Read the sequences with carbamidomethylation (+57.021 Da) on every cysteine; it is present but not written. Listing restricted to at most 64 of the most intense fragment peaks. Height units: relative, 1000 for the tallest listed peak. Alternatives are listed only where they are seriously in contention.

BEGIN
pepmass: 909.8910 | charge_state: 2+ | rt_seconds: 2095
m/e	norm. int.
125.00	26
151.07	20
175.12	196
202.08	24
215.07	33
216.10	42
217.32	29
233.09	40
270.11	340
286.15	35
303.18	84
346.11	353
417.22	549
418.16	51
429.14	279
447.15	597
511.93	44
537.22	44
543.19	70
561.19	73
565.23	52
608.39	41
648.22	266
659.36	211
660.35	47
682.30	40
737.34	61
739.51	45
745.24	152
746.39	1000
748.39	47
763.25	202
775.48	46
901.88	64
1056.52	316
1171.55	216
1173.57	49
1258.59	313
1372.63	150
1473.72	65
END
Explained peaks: 417.22 is y3+ | 659.36 is y5+ | 746.39 is y6+ | 1056.52 is y8+ | 1171.55 is y9+ | 1258.59 is y10+ | 1372.63 is y11+ | 737.34 is y12++ | 215.07 is b2+ | 346.11 is b3+ | 447.15 is b4+ | 561.19 is b5+ | 648.22 is b6+ | 763.25 is b7+ | 429.14 is b4-H2O+ | 543.19 is b5-H2O+ | 745.24 is b7-H2O+ | 202.08 is internal-NS | 216.10 is internal-TN | 233.09 is internal-MT | 418.16 is internal-TNSD
ID: [Acetyl]-GDMTNSDFYSKNQRN (confidence 99%)
Modifications: acetylation on the N-terminus | Chemical formula: C74H111N23O29S | Monoisotopic mass: 1817.7639 Da | Matched intensity: 79% | Organism: Homo sapiens | Neutral mass: 1817.767 Da | Order taken from the database: G1-D2, F8-Y9, K11-N12, Q13-N15

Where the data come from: Sample from Homo sapiens. Method used for fragmentation: HCD.